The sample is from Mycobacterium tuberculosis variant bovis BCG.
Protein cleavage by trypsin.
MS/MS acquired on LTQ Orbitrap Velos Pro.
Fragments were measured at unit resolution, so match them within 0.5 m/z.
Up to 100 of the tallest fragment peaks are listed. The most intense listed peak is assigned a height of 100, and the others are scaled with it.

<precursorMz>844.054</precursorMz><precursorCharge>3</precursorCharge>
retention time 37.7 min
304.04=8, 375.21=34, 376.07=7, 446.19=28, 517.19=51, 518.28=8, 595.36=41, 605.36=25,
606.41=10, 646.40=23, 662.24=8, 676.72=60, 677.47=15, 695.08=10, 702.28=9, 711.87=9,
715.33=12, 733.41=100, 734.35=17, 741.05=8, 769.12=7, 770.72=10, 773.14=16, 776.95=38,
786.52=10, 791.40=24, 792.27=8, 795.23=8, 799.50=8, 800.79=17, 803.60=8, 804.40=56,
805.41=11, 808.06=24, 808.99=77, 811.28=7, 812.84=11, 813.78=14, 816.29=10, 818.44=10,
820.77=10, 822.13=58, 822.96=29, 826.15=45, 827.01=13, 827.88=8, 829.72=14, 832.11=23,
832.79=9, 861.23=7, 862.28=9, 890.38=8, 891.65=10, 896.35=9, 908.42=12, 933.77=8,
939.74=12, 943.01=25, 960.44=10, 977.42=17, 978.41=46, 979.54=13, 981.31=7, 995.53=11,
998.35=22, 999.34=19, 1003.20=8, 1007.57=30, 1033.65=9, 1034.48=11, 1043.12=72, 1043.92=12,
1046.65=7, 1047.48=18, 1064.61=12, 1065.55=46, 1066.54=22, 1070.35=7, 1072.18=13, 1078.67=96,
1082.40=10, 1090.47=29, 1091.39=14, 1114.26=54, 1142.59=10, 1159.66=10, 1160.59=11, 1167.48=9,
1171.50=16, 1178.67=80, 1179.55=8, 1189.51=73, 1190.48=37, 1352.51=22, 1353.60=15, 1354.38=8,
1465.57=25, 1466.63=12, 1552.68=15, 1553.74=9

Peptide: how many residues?
The peptide has 24 residues.

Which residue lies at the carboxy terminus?
Arginine, i.e. R.

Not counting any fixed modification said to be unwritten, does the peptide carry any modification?
Yes: propionamide on C16.

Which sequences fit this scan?
SPDFSAADADIVYLSC[+71.0371]ASEAAAER
Estimated probability: 90%
Runners-up: none found

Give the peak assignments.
{"y2": 304.04, "y3": 375.21, "y3 M+1": 376.07, "y4": 446.19, "y5": 517.19, "y5 M+1": 518.28, "b12++": 595.36, "b6": 605.36, "b6 M+1": 606.41, "y6": 646.40, "y12-H2O++": 662.24, "b13++": 676.72, "y7-H2O": 715.33, "y7 or b14++": 733.41, "b15++": 776.95, "b8": 791.40, "b8 M+1": 792.27, "y8": 804.40, "y8 M+1": 805.41, "b9": 862.28, "b17-H2O++": 890.38, "b18++": 943.01, "b10": 977.42, "y9": 978.41, "y9 M+1": 979.54, "b19++": 1007.57, "y10-H2O": 1047.48, "y10": 1065.55, "y10 M+1": 1066.54, "b21++": 1078.67, "b11": 1090.47, "b11 M+1": 1091.39, "b22++": 1114.26, "y11-H2O": 1160.59, "y11 or b23++": 1178.67, "b12": 1189.51, "b12 M+1": 1190.48, "b13": 1352.51, "b13 M+1": 1353.60, "b14": 1465.57, "b14 M+1": 1466.63, "b15": 1552.68}

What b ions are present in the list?
b6, b8, b9, b10, b11, b12, b13, b14, b15, b18, b19, b21 and b22.

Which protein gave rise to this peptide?
Iron-siderophore ABC transporter substrate-binding protein (DSJ38_09950, A0AB73YC50), residues 283 to 306; it is shared, with other genes numbering 1.

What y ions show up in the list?
y2, y3, y4, y5, y6, y8, y9 and y10.